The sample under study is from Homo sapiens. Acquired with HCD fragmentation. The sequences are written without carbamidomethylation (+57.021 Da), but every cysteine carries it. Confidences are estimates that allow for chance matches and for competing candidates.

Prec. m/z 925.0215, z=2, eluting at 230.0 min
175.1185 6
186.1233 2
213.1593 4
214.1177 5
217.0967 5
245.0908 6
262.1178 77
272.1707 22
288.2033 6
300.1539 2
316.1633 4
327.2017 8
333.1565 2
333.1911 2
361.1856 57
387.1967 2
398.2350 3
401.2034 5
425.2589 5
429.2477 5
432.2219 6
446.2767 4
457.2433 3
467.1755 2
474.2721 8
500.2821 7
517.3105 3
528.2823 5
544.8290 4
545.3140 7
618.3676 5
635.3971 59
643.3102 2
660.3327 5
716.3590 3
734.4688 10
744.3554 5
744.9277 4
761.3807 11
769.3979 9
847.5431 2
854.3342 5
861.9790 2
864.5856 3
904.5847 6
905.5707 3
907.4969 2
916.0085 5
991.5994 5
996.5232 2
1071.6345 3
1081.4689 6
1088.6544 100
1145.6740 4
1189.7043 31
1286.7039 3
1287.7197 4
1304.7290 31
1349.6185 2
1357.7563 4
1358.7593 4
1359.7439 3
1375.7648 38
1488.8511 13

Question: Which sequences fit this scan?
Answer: FNVLADTPSGLVPLHLR
P(correct): 0.99
Other contenders: none in contention

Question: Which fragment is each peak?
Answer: y1 (175.1185), NV-CO internal (186.1233), VL internal (213.1593), NV internal (214.1177), b2-NH3 (245.0908), b2 (262.1178), y2 (288.2033), LAD internal (300.1539), NVL internal (327.2017), a3 (333.1911), b3 (361.1856), LADT internal (401.2034), y3 (425.2589), a4 (446.2767), b4-NH3 (457.2433), b4 (474.2721), b5-NH3 (528.2823), y10(2+) (544.8290), y5-NH3 (618.3676), y5 (635.3971), b6-NH3 (643.3102), b6 (660.3327), y6 (734.4688), b7-NH3 (744.3554), y14(2+) (744.9277), b7 (761.3807), y7 (847.5431), prec-H2O(2+) (916.0085), y9 (991.5994), y10-NH3 (1071.6345), y10 (1088.6544), y11 (1189.7043), y12 (1304.7290), y13-H2O (1357.7563), y13-H2O 13C (1358.7593), y13 (1375.7648), y14 (1488.8511)